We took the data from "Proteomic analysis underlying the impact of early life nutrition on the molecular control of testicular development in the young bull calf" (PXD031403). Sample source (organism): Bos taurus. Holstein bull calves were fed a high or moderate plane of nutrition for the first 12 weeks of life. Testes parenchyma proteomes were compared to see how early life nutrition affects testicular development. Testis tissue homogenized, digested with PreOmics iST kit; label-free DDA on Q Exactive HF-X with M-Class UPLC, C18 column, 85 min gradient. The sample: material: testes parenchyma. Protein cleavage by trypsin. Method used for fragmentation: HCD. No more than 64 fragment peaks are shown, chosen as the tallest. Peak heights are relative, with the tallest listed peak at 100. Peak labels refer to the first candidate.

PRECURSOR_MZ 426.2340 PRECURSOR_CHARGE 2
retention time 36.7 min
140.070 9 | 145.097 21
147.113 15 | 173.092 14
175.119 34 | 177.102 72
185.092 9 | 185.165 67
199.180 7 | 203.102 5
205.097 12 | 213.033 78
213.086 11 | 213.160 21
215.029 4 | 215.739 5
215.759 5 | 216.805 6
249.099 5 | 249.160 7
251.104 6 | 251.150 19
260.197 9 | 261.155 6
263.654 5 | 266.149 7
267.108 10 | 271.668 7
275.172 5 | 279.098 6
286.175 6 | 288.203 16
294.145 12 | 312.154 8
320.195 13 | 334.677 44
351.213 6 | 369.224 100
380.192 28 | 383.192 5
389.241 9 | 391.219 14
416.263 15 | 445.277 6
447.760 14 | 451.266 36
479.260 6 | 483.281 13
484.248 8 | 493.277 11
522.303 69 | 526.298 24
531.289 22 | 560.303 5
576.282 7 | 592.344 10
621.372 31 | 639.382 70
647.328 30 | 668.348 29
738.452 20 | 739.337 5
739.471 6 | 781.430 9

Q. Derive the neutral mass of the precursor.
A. 850.453 Da = 2 × (m/z − 1.00728).

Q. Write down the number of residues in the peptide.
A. A total of 7 residues.

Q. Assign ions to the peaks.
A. 175.119: y1 +R, 288.203: y2 +L, 451.266: y3 +Y, 522.303: y4 +A, 621.372: y5 +V, 213.086: b2-H2O, 312.154: b3-H2O, 383.192: b4-H2O, 203.102: a2

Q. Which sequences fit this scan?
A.
#1 ETVAYLR 0.99

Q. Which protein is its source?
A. Rho GTPase activating protein 1 (ARHGAP1, A0AAA9SMB1), residues 275 to 281.

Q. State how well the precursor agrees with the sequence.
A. The calculated m/z comes out at 426.2347, for an error of -1.7 ppm.

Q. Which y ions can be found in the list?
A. y1, y2, y3, y4 and y5.

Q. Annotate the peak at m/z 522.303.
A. m/z 522.303 is labelled y4, which refers to the last 4 residues (AYLR), charge 1+.